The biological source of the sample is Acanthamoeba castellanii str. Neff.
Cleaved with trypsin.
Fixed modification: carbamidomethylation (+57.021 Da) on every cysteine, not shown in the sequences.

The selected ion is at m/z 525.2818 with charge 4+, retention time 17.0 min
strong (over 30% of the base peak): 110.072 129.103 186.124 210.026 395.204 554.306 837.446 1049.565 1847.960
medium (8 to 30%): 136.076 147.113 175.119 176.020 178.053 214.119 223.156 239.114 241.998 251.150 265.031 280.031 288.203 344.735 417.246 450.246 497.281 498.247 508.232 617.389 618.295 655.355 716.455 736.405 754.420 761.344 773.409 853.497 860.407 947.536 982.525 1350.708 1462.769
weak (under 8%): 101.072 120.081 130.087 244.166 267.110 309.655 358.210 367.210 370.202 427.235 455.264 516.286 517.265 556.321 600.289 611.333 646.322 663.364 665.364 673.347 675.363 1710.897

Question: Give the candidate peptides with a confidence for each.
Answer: HIHETIQEKEVVTHEIR [99%]

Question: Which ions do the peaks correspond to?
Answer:
  101.07 immonium Q
  110.07 immonium H
  175.12 y1
  223.16 a2
  251.15 b2
  288.20 y2
  309.66 b5++
  370.20 b3-H2O
  417.25 y3
  554.31 y4
  600.29 b5-H2O
  611.33 y10-H2O++
  618.30 b5
  655.36 y5
  675.36 y11-H2O++
  736.41 y6-H2O
  754.42 y6
  853.50 y7
  982.53 y8
  1350.71 y11-NH3
  1710.90 y14
  1847.96 y15